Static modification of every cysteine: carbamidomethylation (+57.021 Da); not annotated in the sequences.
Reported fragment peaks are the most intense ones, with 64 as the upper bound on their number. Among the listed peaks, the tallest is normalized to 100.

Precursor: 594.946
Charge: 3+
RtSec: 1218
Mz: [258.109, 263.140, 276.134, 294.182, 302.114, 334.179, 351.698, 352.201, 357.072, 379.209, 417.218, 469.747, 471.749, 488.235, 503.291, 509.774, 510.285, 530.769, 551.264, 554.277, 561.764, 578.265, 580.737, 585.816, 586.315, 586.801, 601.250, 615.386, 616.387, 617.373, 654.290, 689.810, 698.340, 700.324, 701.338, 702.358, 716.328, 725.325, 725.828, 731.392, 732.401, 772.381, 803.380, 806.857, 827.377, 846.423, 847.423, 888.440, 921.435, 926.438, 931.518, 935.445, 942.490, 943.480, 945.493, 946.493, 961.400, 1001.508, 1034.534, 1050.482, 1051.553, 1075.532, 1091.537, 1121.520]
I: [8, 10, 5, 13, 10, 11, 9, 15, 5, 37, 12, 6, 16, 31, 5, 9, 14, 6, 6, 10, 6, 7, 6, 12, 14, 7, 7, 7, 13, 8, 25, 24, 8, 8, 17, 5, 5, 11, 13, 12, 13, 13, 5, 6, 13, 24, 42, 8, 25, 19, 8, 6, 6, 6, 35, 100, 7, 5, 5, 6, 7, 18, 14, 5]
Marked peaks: y12^2 (654.290), y13^2 (689.810), y6 (701.338), y14^2 iso1 (725.828), y7 (772.381), y4 (417.218), y14^2 (725.325), b3 (334.179), y5 (554.277), y8 (935.445), y15^2 (806.857), y9 (1050.482), y14-H2O^2 (716.328), y10 (1121.520)
Rank 1: GLYAAGEADYAFHGANR
Match probability: 99%
Molecular formula: C79H111N23O25
Monoisotopic mass: 1781.8121 Da
Share of listed intensity explained: 19%
Cleavages seen: 11 of 16
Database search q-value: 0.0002
Protein match: succinate dehydrogenase (sdhA, Q1D6J1)
Location: 399-415
Organism: Myxococcus xanthus
Cleavage: one end was not made by the enzyme
Order not fixed by the main ion series: G1-L2, G6-E7, G14-R17

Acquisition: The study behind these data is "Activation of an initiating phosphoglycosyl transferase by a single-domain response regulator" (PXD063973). Sample organism: Myxococcus xanthus DK 1622. Enzymatic digestion was performed using trypsin. The mass spectrometer used was Orbitrap Exploris 480, with HCD as the fragmentation method.